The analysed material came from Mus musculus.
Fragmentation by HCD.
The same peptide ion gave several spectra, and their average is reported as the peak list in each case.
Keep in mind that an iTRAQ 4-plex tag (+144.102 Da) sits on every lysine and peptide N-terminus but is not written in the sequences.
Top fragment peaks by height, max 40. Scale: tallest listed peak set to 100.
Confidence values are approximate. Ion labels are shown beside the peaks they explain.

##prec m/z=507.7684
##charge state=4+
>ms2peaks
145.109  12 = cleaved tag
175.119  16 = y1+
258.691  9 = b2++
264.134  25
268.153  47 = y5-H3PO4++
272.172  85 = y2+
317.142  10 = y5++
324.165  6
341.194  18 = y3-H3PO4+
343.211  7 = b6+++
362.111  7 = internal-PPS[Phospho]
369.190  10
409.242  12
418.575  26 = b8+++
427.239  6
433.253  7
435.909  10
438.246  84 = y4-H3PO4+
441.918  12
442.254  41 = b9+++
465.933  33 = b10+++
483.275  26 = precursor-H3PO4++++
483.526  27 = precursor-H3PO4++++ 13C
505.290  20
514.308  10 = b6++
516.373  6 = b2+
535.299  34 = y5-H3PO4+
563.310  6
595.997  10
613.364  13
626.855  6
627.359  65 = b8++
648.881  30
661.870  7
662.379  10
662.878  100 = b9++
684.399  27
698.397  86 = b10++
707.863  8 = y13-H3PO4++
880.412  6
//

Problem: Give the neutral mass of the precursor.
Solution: In daltons, 2027.044, from (m/z − 1.00728) × 4.

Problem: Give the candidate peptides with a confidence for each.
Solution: VKPEREPEAAPPS[Phospho]PR [near certain]

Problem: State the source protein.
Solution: DNA excision repair protein ERCC-5 (Ercc5, P35689), residues 329 to 343.

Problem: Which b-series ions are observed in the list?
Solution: b2, b6, b8, b9 and b10.

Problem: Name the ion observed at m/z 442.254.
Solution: The m/z 442.254 peak is b9+++, meaning the first 9 residues (VKPEREPEA), charge 3+.